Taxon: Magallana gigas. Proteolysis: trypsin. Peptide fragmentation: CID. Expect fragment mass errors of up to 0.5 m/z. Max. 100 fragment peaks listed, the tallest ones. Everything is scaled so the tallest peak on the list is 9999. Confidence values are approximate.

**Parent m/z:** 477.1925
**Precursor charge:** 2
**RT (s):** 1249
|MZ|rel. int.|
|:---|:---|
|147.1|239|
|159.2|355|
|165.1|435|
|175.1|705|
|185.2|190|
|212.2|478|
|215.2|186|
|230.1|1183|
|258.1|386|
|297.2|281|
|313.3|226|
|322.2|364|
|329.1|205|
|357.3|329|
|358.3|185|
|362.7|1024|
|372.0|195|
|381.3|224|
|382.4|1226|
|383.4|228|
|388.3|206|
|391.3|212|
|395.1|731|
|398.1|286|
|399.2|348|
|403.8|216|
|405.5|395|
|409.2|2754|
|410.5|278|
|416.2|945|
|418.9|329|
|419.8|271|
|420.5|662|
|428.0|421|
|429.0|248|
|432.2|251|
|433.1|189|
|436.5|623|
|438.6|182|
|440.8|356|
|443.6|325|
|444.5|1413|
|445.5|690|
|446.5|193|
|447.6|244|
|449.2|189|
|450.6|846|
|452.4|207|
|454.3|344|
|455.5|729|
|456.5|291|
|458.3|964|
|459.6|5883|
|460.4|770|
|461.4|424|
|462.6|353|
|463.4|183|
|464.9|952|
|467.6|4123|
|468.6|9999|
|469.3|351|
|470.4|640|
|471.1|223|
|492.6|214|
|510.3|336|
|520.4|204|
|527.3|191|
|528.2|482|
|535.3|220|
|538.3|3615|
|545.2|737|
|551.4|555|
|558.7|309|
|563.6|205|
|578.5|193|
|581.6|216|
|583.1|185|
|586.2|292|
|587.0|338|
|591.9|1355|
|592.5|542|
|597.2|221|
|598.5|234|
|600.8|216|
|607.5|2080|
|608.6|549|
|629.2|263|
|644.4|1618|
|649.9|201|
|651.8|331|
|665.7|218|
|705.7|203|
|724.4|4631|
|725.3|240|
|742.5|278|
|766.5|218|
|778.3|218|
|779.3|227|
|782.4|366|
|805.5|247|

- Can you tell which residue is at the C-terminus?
  It is arginine (R).

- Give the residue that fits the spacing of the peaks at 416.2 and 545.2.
  A residue mass of 129.0, that of glutamate (E), matches the observed gap of 129.0.

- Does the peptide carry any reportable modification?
  Yes. Mods: oxidation on M6.

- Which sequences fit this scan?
  DNWESM[+15.9949]R, probability 99%

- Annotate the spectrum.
  159.2 → immonium W
175.1 → y1+
230.1 → b2+
322.2 → y2+
362.7 → y5++
398.1 → b3-H2O+
399.2 → b3-NH3+
409.2 → y3+
416.2 → b3+
468.6 → precursor-H2O++
528.2 → b4-NH3+
538.3 → y4+
545.2 → b4+
724.4 → y5+
725.3 → y5+ isotope
779.3 → b6+

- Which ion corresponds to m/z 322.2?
  That's y2+ at m/z 322.2, in other words the last 2 residues (MR), charge 1+.

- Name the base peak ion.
  That peak, m/z 468.6, is precursor-H2O++: the whole peptide after loss of water.

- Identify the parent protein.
  Integrin alpha second immunoglobulin-like domain-containing protein (A0A8W8M8W7), residues 567 to 573 (shared; other genes: 1).

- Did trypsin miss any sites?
  Count: 0.